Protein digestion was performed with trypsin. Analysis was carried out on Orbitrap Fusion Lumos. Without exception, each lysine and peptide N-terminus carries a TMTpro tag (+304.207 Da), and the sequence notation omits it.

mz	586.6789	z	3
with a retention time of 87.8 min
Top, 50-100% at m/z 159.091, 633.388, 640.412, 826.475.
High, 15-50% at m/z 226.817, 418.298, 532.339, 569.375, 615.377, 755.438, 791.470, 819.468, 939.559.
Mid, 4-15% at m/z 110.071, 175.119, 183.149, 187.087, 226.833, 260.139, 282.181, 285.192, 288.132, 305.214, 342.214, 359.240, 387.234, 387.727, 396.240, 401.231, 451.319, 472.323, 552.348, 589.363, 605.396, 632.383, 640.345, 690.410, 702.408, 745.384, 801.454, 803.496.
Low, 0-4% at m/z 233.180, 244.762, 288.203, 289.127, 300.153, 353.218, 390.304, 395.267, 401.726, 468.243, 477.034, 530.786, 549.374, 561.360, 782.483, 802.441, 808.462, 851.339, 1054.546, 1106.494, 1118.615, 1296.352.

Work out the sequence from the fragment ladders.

The precursor ion at m/z 586.6789 carries charge 3+, so its neutral mass is 1757.015 Da.

y ions: C-terminus first, starting mass water plus a proton (19.018):
y1 175.119: +156.101 = R
y2 288.203: +113.084 = L/I
y3 359.240: +71.037 = A
y4 472.323: +113.083 = L/I
y5 569.375: +97.052 = P
y6 640.412: +71.037 = A
y7 755.438: +115.026 = D
y8 826.475: +71.037 = A
y9 939.559: +113.084 = L/I
From the end of the y ladder to the whole peptide (MH+): 818.46 = an unassigned stretch

Starting from a proton (1.007), the b series reads from the N-terminus:
b1 418.298: +417.291 = L/I with the terminal +304.21
b2 532.339: +114.041 = N
b3 633.388: +101.049 = T
b4 819.468: +186.080 = W
b 1118.615: +299.147 = a mass that would fit L/I + W

The match is LNTWIADAPIALR (calculated mass 1757.016 Da). Note that the steps do not separate L from I.

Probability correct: 99%
Fragment ions: 159.091 -> Imm-W | 175.119 -> y(1) | 260.139 -> int TW-CO | 282.181 -> int API | 285.192 -> y(5)^2+ | 288.132 -> int TW | 288.203 -> y(2) | 300.153 -> int IAD | 305.214 -> intact tag | 342.214 -> y(3)-NH3 | 353.218 -> int APIA | 359.240 -> y(3) | 390.304 -> a(1) | 395.267 -> int PIAL | 418.298 -> b(1) | 472.323 -> y(4) | 532.339 -> b(2) | 552.348 -> y(5)-NH3 | 569.375 -> y(5) | 605.396 -> a(3) | 615.377 -> b(3)-H2O | 633.388 -> b(3) | 640.412 -> y(6) | 755.438 -> y(7) | 791.470 -> a(4) | 801.454 -> b(4)-H2O | 802.441 -> b(4)-NH3 | 808.462 -> y(8)-H2O | 819.468 -> b(4) | 826.475 -> y(8) | 939.559 -> y(9) | 1118.615 -> b(7)